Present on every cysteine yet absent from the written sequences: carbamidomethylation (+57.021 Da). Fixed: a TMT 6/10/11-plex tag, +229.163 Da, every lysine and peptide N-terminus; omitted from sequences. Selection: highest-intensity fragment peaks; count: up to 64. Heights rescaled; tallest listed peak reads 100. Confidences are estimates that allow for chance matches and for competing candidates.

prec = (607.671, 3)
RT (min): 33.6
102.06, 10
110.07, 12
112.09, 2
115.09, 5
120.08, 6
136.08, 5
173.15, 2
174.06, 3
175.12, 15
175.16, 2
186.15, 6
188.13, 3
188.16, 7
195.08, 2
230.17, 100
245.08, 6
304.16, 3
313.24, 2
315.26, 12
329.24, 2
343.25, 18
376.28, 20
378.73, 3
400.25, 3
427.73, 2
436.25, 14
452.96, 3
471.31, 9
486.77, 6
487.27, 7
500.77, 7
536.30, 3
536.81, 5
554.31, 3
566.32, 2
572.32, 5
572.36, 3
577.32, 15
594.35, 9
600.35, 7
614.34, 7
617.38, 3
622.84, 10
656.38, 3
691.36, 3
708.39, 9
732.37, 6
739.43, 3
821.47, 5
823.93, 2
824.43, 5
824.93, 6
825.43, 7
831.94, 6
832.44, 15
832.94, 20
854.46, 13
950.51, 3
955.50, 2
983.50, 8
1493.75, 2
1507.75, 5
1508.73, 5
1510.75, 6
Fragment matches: 102.06 -> immonium E, 112.09 -> immonium R-NH3, 230.17 -> intact tag, 315.26 -> a1+, 343.25 -> b1+, 376.28 -> y1+, 378.73 -> b4++, 427.73 -> b5-NH3++, 436.25 -> b5++, 471.31 -> b2+, 500.77 -> b6++, 572.36 -> a3+, 577.32 -> y2-NH3+, 594.35 -> y2+, 600.35 -> b3+, 614.34 -> b8++, 691.36 -> y3-NH3+, 708.39 -> y3+, 739.43 -> b4-NH3+, 821.47 -> y4+, 854.46 -> b5-NH3+, 950.51 -> y5+, 983.50 -> b6-NH3+
Candidates, best first:
1. IQERDELNW[+31.9898]K (prob. 90%)
PTMs: dioxidation on W9; Formula: C74[13C]8H131N19[15N]2O25; Calculated monoisotopic mass: 1819.9834 Da; Intensity explained: 56%; Cleavages seen: 9 of 9; Source protein: Alpha-2-macroglobulin receptor-associated protein (Lrpap1, P55302); Residues: 88-97; Residues whose order the peaks leave open: none

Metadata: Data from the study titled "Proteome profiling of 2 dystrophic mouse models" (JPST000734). The sample material stems from Mus musculus. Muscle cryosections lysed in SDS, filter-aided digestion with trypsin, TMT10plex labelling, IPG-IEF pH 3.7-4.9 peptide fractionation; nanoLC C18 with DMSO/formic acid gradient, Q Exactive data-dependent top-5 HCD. Experimental condition: strain: C57BL/6 background; material: tibialis anterior muscle; health: mixed: healthy and Duchenne muscular dystrophy models; time: 80 weeks of age; multiplexed genotypes: wild type, mdx, mdx52 (3 mice each); fraction: IEF fraction 64. The peptides result from digestion with trypsin. MS2 spectra: HCD, acquired on Q Exactive.